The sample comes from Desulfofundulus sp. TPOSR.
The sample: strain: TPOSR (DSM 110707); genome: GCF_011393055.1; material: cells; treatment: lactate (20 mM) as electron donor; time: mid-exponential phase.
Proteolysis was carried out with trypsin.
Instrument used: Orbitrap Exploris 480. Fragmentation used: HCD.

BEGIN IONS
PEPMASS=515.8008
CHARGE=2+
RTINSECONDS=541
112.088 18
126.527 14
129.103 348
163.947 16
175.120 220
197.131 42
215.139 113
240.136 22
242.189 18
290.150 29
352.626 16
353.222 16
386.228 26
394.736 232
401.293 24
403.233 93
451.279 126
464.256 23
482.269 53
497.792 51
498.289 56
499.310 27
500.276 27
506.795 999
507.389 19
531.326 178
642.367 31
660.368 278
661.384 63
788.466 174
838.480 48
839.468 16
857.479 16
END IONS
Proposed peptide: ELKEKLDR
Assignment confidence: 99%
Also possible: nothing close
PTMs: none
Calculated mass: 1029.5819 Da
Matched intensity: 78%
Cleavages seen: 7 of 7
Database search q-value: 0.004
Protein match: NADPH-dependent 2,4-dienoyl-CoA reductase, sulfur reductase (SAMN02745219_01747, A0A1M6GIJ0)
Stretches of unproven order: none
Ions assigned:
112.088	Imm-R-NH3
175.120	y(1)
215.139	a(2)
242.189	internal LK
290.150	y(2)
353.222	b(3)-H2O
386.228	y(6)-NH3++
394.736	y(6)++
403.233	y(3)
451.279	y(7)++
482.269	b(4)-H2O
500.276	b(4)
506.795	precursor-H2O++
531.326	y(4)
642.367	y(5)-H2O
660.368	y(5)
788.466	y(6)
838.480	b(7)-H2O